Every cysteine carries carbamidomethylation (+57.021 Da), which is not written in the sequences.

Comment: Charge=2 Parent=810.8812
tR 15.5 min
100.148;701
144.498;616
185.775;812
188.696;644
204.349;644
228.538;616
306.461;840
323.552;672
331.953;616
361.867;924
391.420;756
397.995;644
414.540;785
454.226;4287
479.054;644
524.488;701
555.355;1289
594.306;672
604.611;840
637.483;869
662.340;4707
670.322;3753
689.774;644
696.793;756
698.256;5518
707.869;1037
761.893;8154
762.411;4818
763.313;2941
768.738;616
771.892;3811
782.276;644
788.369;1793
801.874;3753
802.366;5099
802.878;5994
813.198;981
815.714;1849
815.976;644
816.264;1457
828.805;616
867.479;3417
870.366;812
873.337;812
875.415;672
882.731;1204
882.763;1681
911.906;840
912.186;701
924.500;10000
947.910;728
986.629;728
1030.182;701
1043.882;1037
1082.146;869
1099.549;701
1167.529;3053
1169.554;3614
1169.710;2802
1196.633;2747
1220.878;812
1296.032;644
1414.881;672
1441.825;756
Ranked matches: {"ENPLT(+79.97)QAVPKCQR": "60%"}
Assignments:
454.23 b4
761.89 prec-H3PO4^2
763.31 b6
801.87 prec-H2O^2
802.37 prec-NH3^2
1167.53 y9

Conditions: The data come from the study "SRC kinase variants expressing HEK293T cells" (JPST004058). The biological source of the sample is Homo sapiens. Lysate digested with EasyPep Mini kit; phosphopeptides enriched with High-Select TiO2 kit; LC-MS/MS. Recorded for this sample: strain: HEK293T; material: cell lysate; extract: TiO2 phosphopeptide enrichment. Proteins were cut into peptides with trypsin.